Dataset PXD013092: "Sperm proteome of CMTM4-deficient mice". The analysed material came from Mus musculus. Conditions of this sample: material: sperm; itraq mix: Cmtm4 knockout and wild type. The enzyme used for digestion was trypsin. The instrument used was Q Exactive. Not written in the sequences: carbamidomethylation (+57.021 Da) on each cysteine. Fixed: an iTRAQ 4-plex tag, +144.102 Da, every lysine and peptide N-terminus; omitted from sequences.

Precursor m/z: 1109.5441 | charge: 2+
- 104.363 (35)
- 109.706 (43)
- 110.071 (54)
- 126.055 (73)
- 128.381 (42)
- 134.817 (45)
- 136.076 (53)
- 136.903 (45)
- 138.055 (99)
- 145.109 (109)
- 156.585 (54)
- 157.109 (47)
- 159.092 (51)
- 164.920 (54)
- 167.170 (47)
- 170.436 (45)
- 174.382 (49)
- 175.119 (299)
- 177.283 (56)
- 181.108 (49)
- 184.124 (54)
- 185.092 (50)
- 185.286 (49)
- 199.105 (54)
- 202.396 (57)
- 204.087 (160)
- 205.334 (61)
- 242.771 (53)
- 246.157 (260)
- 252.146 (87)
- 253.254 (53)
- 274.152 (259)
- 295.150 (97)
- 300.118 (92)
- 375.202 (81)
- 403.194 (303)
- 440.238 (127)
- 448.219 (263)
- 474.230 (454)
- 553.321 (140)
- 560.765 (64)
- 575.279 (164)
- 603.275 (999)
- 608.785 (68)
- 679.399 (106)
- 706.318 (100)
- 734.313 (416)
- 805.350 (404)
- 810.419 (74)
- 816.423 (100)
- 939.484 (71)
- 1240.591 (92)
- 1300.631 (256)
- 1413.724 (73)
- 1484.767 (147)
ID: EEAEMAISQFQQEIQHR - 90%
Modified residues: only the fixed ones
Molecular formula: C91[13C]3H148N27[15N]O32S
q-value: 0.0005
Protein match: Cilia- and flagella-associated protein 58 (Cfap58, B2RW38)
Protein positions: 191-207
Organism: Mus musculus
Order not fixed by the main ion series: S8-Q11, Q12-E13, Q15-H16
Fragment annotation:
| m/z | ion |
|---|---|
| 110.071 | immonium H |
| 145.109 | whole tag |
| 157.109 | y1-H2O |
| 175.119 | y1 |
| 246.157 | a1 |
| 274.152 | b1 |
| 295.150 | y2-NH3 |
| 375.202 | a2 |
| 403.194 | b2 |
| 440.238 | y3 |
| 474.230 | b3 |
| 553.321 | y4 |
| 575.279 | a4 |
| 603.275 | b4 |
| 706.318 | a5 |
| 734.313 | b5 |
| 805.350 | b6 |
| 810.419 | y6 |
| 1300.631 | y10 |
| 1413.724 | y11 |
| 1484.767 | y12 |